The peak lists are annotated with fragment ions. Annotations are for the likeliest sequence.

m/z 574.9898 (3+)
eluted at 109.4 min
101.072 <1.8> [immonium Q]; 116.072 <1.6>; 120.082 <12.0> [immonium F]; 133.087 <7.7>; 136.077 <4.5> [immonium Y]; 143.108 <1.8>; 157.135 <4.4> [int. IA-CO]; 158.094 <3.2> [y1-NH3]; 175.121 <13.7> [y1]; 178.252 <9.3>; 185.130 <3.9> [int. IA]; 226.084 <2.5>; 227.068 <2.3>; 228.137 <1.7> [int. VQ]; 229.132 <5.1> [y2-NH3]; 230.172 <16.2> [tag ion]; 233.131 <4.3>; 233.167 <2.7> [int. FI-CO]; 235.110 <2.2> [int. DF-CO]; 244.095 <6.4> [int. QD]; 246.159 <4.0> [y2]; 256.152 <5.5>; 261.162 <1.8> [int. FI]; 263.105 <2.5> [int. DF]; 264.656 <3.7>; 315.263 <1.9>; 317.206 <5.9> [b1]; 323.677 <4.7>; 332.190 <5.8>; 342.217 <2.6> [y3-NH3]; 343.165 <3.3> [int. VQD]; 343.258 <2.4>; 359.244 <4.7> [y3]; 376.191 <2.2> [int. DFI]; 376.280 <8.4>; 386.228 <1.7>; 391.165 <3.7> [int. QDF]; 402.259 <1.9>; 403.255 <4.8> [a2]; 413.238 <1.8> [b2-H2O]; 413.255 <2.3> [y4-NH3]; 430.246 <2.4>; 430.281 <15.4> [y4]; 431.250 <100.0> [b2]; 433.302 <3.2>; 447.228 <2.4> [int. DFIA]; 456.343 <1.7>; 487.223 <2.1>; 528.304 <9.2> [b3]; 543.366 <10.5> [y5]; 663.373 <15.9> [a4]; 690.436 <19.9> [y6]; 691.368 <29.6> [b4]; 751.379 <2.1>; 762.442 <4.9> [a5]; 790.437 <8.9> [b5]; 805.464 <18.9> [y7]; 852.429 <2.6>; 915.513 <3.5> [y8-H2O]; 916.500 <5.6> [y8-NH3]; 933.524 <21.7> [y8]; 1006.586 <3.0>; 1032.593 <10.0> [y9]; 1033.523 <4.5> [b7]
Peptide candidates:
1. (+229.16)-SNPYVQDFIALAR | very strong, 99%
Mods: a TMT 6/10/11-plex tag on the N-terminus | Formula: C76[13C]4H124N19[15N]O22 | Monoisotopic mass: 1721.9304 Da | Error: +10.0 ppm | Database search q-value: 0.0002 | Source protein: Polynucleotide adenylyltransferase region (Dhaf_3428, B8FPL4) | Observed mass: 1721.948 Da

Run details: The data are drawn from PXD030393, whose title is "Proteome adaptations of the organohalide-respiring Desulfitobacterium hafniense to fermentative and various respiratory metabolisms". Taxonomy: Desulfitobacterium hafniense DCB-2. Sample conditions: strain: DCB-2; material: cells; extract: OFF-Gel peptide fraction; fraction: 07. Proteolytic enzyme: trypsin. MS/MS on Orbitrap Fusion Lumos, fragmentation by HCD.